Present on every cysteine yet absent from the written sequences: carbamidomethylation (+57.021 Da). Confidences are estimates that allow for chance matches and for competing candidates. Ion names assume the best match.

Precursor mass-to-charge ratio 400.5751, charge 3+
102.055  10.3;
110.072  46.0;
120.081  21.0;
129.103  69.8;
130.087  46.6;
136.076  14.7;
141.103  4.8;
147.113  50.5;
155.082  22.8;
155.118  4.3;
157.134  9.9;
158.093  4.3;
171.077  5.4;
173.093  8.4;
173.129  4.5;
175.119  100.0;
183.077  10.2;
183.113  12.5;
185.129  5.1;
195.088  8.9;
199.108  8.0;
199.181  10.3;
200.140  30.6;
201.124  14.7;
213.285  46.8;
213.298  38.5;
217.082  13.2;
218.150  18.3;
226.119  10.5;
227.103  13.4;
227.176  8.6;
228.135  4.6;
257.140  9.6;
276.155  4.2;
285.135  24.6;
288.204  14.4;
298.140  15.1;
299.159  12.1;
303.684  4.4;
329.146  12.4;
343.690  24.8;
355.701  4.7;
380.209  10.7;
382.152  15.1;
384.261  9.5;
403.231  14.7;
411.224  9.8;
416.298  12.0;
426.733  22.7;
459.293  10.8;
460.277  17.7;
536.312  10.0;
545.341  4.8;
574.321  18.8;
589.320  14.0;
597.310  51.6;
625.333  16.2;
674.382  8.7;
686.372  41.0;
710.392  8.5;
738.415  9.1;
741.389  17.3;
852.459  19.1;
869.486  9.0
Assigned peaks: immonium E = 102.055 | y1-NH3 = 158.093 | y1 = 175.119 | b2-NH3 = 183.113 | b2 = 200.140 | b4 = 384.261 | y3 = 403.231 | y11++ = 536.312 | y6 = 674.382
Interpretation: KAALAAATVEVR [near certain]
PTMs: none | Error: +0.1 ppm | Bonds covered: 6 of 11 | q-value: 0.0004 | Neutral mass: 1198.703 Da

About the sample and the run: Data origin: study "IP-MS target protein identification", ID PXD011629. Conditions of this sample: material: SDS-PAGE gel band of immunoprecipitate; treatment: immunoprecipitation with monoclonal antibody; extract: antibody pull-down, in-gel digest. The protein sample was treated with trypsin for digestion. Fragmentation mode: HCD.